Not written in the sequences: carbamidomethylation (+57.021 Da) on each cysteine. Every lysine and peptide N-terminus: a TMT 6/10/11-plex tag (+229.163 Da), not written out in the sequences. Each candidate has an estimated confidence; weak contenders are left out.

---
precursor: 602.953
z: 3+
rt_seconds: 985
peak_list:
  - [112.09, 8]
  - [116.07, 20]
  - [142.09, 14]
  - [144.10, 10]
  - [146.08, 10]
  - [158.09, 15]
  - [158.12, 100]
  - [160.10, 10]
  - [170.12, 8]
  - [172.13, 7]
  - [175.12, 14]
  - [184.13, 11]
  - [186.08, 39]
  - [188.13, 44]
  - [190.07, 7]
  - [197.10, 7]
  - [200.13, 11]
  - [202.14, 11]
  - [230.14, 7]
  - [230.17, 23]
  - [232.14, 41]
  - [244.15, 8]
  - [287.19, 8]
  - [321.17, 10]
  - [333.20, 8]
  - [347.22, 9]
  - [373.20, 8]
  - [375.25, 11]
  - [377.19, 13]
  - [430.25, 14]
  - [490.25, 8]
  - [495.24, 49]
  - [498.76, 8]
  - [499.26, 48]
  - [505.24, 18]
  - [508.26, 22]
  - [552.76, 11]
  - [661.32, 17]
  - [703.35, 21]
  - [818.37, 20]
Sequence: GE(+14.02)TGDDGRDGVGSEGR (0.90)
Modifications: methylation on E2 | Formula: C67[13C]4H116N23[15N]O31 | Bonds covered: 8 of 15 | Protein's organism: Mus musculus | Measured neutral mass: 1805.837 Da | Order taken from the database: T3-D5, G7-D9, G10-V11, G12-E14
Fragment assignments: [(112.09, "imm(R-NH3)"), (158.09, "y1-NH3"), (175.12, "y1"), (230.17, "intact tag"), (232.14, "y2"), (287.19, "b1"), (430.25, "b2"), (495.24, "y10++"), (505.24, "y5"), (552.76, "y11++"), (661.32, "y7"), (703.35, "b5"), (818.37, "b6")]

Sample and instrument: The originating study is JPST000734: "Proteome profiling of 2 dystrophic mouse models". Organism: Mus musculus. Experimental condition: strain: C57BL/6 background; material: tibialis anterior muscle; health: mixed: healthy and Duchenne muscular dystrophy models; time: 80 weeks of age; multiplexed genotypes: wild type, mdx, mdx52 (3 mice each); fraction: IEF fraction 24. The digestion used trypsin. Peptides were fragmented with HCD and the spectra were recorded on Q Exactive.